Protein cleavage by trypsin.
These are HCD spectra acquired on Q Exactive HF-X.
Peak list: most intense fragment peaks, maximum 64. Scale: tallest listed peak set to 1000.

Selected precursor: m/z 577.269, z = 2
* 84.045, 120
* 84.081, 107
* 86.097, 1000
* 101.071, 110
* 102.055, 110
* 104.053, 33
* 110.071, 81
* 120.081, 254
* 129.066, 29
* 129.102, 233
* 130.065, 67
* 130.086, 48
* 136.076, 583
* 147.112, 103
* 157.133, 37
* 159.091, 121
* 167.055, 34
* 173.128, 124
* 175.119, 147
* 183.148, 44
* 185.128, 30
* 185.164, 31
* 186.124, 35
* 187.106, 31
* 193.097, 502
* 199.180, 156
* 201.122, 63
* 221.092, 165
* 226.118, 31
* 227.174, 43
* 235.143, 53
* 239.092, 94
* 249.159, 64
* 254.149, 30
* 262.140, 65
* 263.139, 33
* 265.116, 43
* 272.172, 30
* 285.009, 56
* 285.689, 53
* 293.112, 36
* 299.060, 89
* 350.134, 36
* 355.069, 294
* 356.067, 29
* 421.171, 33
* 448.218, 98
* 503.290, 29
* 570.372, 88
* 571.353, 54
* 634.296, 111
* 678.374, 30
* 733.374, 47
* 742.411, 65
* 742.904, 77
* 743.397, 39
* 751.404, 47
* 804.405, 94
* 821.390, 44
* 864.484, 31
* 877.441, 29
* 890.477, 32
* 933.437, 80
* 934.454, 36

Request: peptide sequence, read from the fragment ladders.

Precursor neutral mass is 1152.523 Da (m/z 577.269, charge state 2+).

With water plus a proton (19.018) as the starting point, the y ladder from the C-terminus reads:
y1 147.112: +128.094 = K
y2 262.140: +115.028 = D
y3 448.218: +186.078 = W
y4 634.296: +186.078 = W
y5 733.374: +99.078 = V
y6 804.405: +71.031 = A
y7 933.437: +129.032 = E
Spacing between the final y ion and MH+: 220.09 = a mass that would fit G + Y

From a start of one proton (1.007), the b ions read from the N-terminal end:
b2 221.092: +220.085 = a mass that would fit G + Y
b3 350.134: +129.042 = E
b4 421.171: +71.037 = A

Sequence with mass gaps: <gap 220.085>EAVWWDK.

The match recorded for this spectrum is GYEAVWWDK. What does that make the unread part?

220.085 = GY (calculated 220.085)
Calculated mass 1152.524 Da; observed 1152.523 Da.

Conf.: near certain, 99%
Explained peaks:
147.112 y1
262.140 y2
448.218 y3
634.296 y4
733.374 y5
804.405 y6
933.437 y7
221.092 b2
350.134 b3
421.171 b4
129.102 y1-H2O
130.086 y1-NH3
193.097 a2
84.045 imm. E-H2O
84.081 imm. K-NH3
102.055 imm. E
136.076 imm. Y
159.091 imm. W